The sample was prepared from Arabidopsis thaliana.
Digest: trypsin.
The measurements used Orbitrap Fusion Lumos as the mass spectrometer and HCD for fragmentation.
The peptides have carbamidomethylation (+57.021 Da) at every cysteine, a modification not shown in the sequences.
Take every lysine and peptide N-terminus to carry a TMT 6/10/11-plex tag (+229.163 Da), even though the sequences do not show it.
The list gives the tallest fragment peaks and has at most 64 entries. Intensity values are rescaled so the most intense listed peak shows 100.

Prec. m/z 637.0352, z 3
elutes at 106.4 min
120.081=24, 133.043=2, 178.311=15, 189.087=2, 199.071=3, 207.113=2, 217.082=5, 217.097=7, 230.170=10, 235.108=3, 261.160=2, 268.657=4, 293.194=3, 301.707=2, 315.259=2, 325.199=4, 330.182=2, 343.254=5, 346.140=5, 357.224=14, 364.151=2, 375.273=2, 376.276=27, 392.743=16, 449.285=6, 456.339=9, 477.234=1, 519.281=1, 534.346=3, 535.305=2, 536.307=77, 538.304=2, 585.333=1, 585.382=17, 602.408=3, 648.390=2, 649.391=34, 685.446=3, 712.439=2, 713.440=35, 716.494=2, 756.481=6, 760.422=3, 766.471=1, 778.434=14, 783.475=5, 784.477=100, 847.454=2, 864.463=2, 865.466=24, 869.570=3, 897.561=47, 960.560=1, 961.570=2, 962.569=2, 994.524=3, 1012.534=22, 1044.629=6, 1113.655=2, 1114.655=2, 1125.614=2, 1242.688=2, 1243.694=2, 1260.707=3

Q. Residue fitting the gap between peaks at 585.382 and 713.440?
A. Peak-to-peak difference 128.058; matches glutamine (Q), residue mass 128.059.

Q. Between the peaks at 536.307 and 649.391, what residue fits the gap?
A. A difference of 113.084 is observed; it matches leucine or isoleucine (L/I), residue mass 113.084.

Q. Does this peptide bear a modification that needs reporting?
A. The answer is no.

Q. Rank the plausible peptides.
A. IIEQAIFSELCK, probability 99%

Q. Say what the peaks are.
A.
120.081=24 immonium F, 133.043=2 immonium C(cam), 178.311=15 none, 189.087=2 int. SE-CO, 199.071=3 int. SE-H2O, 207.113=2 int. FS-CO, 217.082=5 int. SE, 217.097=7 int. FS-H2O, 230.170=10 intact tag, 235.108=3 int. FS, 261.160=2 int. IF, 268.657=4 y(2)++, 293.194=3 none, 301.707=2 none, 315.259=2 a(1), 325.199=4 y(3)++, 330.182=2 none, 343.254=5 b(1), 346.140=5 int. FSE-H2O, 357.224=14 none, 364.151=2 int. FSE, 375.273=2 none, 376.276=27 y(1), 392.743=16 none, 449.285=6 none, 456.339=9 b(2), 477.234=1 int. IFSE, 519.281=1 y(2)-NH3, 534.346=3 none, 535.305=2 none, 536.307=77 y(2), 538.304=2 none, 585.333=1 none, 585.382=17 b(3), 602.408=3 none, 648.390=2 none, 649.391=34 y(3), 685.446=3 a(4), 712.439=2 none, 713.440=35 b(4), 716.494=2 none, 756.481=6 a(5), 760.422=3 y(4)-H2O, 766.471=1 b(5)-H2O, 778.434=14 y(4), 783.475=5 none, 784.477=100 b(5), 847.454=2 y(5)-H2O, 864.463=2 none, 865.466=24 y(5), 869.570=3 a(6), 897.561=47 b(6), 960.560=1 none, 961.570=2 none, 962.569=2 none, 994.524=3 y(6)-H2O, 1012.534=22 y(6), 1044.629=6 b(7), 1113.655=2 b(8)-H2O, 1114.655=2 b(8)-H2O M+1, 1125.614=2 y(7), 1242.688=2 b(9)-H2O, 1243.694=2 b(9)-H2O M+1, 1260.707=3 b(9)

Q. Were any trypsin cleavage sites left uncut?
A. None.

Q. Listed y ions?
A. y1, y2, y3, y4, y5, y6 and y7.